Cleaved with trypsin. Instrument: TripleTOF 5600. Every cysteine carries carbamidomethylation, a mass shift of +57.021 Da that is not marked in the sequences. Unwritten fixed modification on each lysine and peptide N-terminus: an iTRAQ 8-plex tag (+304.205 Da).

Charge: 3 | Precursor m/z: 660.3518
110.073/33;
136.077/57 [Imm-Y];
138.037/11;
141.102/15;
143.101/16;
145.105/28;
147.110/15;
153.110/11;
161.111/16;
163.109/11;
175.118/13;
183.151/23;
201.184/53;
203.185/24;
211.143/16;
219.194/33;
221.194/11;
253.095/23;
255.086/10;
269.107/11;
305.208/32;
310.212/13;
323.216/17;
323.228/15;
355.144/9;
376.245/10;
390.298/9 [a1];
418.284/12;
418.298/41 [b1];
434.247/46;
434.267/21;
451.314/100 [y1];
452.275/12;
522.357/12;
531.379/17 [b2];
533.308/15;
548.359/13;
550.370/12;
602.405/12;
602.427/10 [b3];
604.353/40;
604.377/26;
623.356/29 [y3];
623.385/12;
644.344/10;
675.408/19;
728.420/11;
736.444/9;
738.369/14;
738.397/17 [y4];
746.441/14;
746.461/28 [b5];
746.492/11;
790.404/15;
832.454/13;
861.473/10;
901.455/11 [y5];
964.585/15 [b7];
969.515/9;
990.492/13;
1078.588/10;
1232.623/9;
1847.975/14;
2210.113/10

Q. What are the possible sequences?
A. LLASGFANYDGDK (99%)